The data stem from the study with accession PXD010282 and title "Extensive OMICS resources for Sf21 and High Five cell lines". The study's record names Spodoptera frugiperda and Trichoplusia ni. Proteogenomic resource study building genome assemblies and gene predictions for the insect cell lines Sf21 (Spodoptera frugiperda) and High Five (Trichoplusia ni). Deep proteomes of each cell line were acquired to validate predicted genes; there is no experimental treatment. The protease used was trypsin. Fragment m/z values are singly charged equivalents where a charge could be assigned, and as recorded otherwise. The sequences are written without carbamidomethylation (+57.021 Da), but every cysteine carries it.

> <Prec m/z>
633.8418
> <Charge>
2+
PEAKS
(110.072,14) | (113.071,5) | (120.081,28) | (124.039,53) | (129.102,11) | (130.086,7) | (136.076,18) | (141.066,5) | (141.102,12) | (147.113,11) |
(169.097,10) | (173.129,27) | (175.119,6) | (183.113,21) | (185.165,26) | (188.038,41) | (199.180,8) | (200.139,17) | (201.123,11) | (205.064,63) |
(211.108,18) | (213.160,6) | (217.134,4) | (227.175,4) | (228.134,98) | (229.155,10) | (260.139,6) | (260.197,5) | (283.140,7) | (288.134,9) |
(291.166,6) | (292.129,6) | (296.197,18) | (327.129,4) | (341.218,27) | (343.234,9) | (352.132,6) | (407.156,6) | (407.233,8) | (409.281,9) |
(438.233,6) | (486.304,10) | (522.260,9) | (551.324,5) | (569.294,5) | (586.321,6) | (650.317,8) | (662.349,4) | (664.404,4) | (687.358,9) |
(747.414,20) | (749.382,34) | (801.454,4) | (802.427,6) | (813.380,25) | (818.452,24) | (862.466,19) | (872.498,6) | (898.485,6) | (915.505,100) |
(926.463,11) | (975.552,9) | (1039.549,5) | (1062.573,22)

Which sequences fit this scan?
#1 LNLLYQDM[Oxidation]LK 99%

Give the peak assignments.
{"147.113": "y1", "260.197": "y2", "407.233": "y3", "522.260": "y4", "650.317": "y5", "813.380": "y6", "926.463": "y7", "1039.549": "y8", "228.134": "b2", "341.218": "b3", "129.102": "y1-H2O", "130.086": "y1-NH3", "343.234": "y3-CH4SO", "586.321": "y5-CH4SO", "749.382": "y6-CH4SO", "862.466": "y7-CH4SO", "975.552": "y8-CH4SO", "211.108": "b2-NH3", "200.139": "a2", "407.156": "internal YQD", "136.076": "imm(Y)"}

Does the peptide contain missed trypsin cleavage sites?
Zero.

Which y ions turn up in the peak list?
y1, y2, y3, y4, y5, y6, y7 and y8.

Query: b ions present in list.
b2 and b3.

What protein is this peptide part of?
SFRICE_006847 (SFRICE_006847, A0A2H1V0I7, Spodoptera frugiperda), residues 709 to 718 (not unique: other genes encoding it, 2).